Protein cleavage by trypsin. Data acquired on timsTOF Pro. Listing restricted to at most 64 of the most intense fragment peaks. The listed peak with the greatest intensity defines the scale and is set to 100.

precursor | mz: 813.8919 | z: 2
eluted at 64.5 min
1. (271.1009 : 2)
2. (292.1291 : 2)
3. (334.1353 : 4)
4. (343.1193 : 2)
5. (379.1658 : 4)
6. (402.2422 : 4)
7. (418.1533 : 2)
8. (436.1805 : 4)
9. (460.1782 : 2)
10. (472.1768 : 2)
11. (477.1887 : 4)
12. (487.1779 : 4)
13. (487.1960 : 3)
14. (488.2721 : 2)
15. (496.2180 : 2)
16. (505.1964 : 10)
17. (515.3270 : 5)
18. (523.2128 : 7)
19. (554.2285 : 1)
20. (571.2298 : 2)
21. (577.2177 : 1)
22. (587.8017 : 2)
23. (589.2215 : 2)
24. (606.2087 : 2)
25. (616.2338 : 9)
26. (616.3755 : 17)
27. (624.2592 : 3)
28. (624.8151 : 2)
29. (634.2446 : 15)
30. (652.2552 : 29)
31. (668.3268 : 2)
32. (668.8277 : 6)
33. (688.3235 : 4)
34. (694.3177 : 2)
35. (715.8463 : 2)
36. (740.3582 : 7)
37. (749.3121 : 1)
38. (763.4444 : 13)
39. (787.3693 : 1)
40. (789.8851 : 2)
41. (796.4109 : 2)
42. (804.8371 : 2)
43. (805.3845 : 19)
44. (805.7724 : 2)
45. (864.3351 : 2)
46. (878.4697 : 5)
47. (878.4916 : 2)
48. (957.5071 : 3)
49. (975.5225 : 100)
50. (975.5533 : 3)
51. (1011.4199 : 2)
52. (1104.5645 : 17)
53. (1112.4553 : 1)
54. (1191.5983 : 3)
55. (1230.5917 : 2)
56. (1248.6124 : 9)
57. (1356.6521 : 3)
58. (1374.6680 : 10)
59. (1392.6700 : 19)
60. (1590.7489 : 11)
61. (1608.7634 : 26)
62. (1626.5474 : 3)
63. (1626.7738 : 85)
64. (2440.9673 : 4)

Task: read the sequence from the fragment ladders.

Given a precursor m/z of 813.8919 and a charge of 2+, the neutral mass equals 1625.769 Da.

y series read C-terminus first; origin at water plus a proton (19.018):
y ion 402.2422: +383.2244 = an unresolved gap
y ion 515.3270: +113.0848 = L/I
y ion 616.3755: +101.0485 = T
y ion 763.4444: +147.0689 = F
y ion 878.4697: +115.0253 = D
y ion 975.5225: +97.0528 = P
y ion 1104.5645: +129.0420 = E
y ion 1191.5983: +87.0338 = S
y ion 1248.6124: +57.0141 = G
y ion 1392.6700: +144.0576 = possibly G + S
The gap from the last y ion to the whole peptide (MH+) is 234.11, which corresponds to possibly A + Y, or F + S, or H + P

Starting from a proton (1.007), the b series reads from the N-terminus:
b ion 292.1291: +291.1218 = possibly Q + Y
b ion 379.1658: +87.0367 = S
b ion 436.1805: +57.0147 = G
b ion 523.2128: +87.0323 = S
b ion 652.2552: +129.0424 = E
b ion 749.3121: +97.0569 = P
b ion 864.3351: +115.0230 = D
b ion 1112.4553: +248.1202 = possibly F + T

Given the precursor mass, the b ion at 292.1291 and the y ion at 1392.6700 break bonds that are 57.02 apart: G

These steps get as far as [234.11 Da]GSGSEPDFTL[383.2244 Da], leaving the gaps open. L = Leu or Ile.

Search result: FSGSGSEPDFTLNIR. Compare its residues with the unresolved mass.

FS accounts for the 234.11 gap (calc. 234.100).
NIR accounts for the 383.2244 gap (calc. 383.228).
Whole peptide: calculated 1625.769 Da, measured 1625.769.

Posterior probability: 99%
Peak annotations: 975.5225 is y8; 1626.7738 is p; 652.2552 is b7; 805.3845 is p-NH3 2+; 1392.6700 is y13; 616.3755 is y5; 1104.5645 is y9; 634.2446 is b7-H2O; 763.4444 is y6; 505.1964 is b6-H2O; 1374.6680 is y13-H2O; 1248.6124 is y11; 740.3582 is y14 2+; 523.2128 is b6; 515.3270 is y4; 878.4697 is y7; 402.2422 is y3; 436.1805 is b5; 379.1658 is b4; 688.3235 is y13-NH3 2+; 624.2592 is a7; 1191.5983 is y10; 957.5071 is y8-H2O; 292.1291 is b3; 624.8151 is y11 2+; 488.2721 is y8 2+; 864.3351 is b9; 668.3268 is y12 2+; 1230.5917 is y11-H2O; 1112.4553 is b11; 749.3121 is b8